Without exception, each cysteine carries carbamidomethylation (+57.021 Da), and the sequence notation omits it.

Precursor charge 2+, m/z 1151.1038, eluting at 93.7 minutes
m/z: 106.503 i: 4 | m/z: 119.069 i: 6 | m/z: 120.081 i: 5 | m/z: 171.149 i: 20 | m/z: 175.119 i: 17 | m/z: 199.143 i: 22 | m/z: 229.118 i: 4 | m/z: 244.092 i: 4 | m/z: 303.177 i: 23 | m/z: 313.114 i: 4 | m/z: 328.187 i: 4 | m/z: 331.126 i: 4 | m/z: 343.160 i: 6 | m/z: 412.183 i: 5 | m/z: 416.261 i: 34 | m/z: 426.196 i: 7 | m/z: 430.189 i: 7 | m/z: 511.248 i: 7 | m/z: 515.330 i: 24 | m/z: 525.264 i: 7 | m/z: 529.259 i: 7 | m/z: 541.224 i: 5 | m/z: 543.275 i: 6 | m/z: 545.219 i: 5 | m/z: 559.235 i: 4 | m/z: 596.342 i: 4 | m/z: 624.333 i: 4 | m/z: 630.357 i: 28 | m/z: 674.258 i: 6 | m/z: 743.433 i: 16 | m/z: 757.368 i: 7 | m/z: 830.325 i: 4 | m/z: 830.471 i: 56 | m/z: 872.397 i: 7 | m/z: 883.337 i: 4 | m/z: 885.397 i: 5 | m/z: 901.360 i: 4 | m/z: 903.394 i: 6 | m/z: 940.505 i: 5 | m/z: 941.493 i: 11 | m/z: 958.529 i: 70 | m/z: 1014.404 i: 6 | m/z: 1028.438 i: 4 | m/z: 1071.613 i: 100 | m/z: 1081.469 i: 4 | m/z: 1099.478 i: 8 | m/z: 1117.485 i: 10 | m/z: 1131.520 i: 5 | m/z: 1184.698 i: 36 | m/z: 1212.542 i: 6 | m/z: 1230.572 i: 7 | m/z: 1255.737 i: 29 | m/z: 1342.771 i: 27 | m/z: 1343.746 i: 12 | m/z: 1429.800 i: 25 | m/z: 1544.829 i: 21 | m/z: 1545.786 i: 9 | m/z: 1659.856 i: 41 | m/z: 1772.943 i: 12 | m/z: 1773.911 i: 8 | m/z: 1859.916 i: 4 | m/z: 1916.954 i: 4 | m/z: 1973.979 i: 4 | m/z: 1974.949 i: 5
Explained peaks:
mz,ion
1071.61,y9
958.53,y8
830.47,y7
1659.86,y15
1184.70,y10
416.26,y3
1255.74,y11
630.36,y5
1342.77,y12
1429.80,y13
515.33,y4
303.18,y2
199.14,b2
1544.83,y14
171.15,a2
175.12,y1
743.43,y6
1772.94,y16
941.49,y8-NH3
1117.49,b12
1099.48,b12-H2O
511.25,b6-H2O
872.40,b9
529.26,b6
1230.57,b13
757.37,b8
343.16,internal VEGG
328.19,b3
624.33,b7-H2O
229.12,internal VE
244.09,internal EGG
331.13,internal EGGS
Hits:
1. VVEGGSLDDSSAIIQSLDVLQR | 99%
Modified residues: none
Elemental formula: C97H165N27O37
Bonds covered: 18 of 21
Protein match: Aminoacyl-transfer RNA synthetases class-II family profile domain-containing protein (AXG93_1913s1870, A0A176WL36)
Position in protein: 454-475
Species: Marchantia polymorpha
Precursor neutral mass: 2300.193 Da
Order not shown by the fragments: G4-S6

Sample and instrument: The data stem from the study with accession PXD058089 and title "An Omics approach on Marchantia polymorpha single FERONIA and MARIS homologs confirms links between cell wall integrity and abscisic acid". The analysed material came from Marchantia polymorpha. Sample conditions: run type: fraction series; material: thallus with rhizoids; pooled conditions: Tak-1, Tak-2, Mpfer-1, Mpmri-1; extract: strong cation exchange fractionation; fraction: SCX fraction 6. The peptides come from proteins digested with trypsin. Fragmentation by HCD; spectra measured on Q Exactive Plus.